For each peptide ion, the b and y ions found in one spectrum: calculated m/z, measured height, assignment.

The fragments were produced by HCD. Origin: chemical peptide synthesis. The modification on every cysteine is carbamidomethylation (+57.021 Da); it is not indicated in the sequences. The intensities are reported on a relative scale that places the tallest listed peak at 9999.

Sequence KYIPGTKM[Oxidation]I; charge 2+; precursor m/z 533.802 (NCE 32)
(662.3542,9999) <y6>
(405.2496,3200) <b3>
(775.4382,1400) <y7>
(292.1656,1000) <b2>
(788.4665,800) <b7>
(502.3024,700) <b4>
(279.1373,600) <y2>
(388.2227,600) <y7^2>
(407.2323,500) <y3>
(938.5016,500) <y8>
(565.3014,400) <y5>
(331.6807,200) <y6^2>
(468.2546,200) <b8^2>
(508.2799,200) <y4>
(660.3715,200) <b6>

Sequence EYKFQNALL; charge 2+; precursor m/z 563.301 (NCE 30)
(417.2476,9999) <y7^2>
(245.1860,7436) <y2>
(881.4152,7436) <b7>
(132.1019,6410) <y1>
(441.2112,2051) <b7^2>
(833.4880,2051) <y7>
(405.6927,1538) <b6^2>
(810.3781,1538) <b6>
(994.4993,1538) <b8>
(696.3351,1282) <b5>
(293.1132,769) <b2>
(421.2082,769) <b3>
(568.2766,769) <b4>
(996.5513,513) <y8>

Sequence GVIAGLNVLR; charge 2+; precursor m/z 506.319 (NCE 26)
(671.4199,9999) <y6>
(742.4570,8798) <y7>
(270.1812,5898) <b3>
(428.2742,5200) <y8^2>
(855.5411,2099) <y8>
(341.2183,1899) <b4>
(501.3144,1800) <y4>
(157.0972,1400) <b2>
(614.3984,1200) <y5>
(175.1190,500) <y1>
(288.2030,500) <y2>
(398.2398,500) <b5>
(387.2714,400) <y3>
(371.7321,300) <y7^2>
(511.3239,300) <b6>
(724.4352,100) <b8>

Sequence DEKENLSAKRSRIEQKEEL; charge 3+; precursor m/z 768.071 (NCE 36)
(965.5212,9999) <y16^2>
(900.9999,7597) <y15^2>
(957.0136,4799) <b16^2>
(1029.5687,3899) <y17^2>
(787.4365,2400) <y13^2>
(1021.5349,2300) <b17^2>
(843.9785,1500) <y14^2>
(132.1019,1300) <y1>
(245.0768,1200) <b2>
(502.2144,900) <b4>
(743.9205,700) <y12^2>
(828.9368,700) <b14^2>
(373.1718,600) <b3>
(1086.0562,600) <b18^2>
(707.8735,500) <b12^2>
(261.1445,300) <y2>
(518.2820,300) <y4>
(616.2573,300) <b5>
(644.3544,300) <y10^2>
(1131.6005,300) <y9>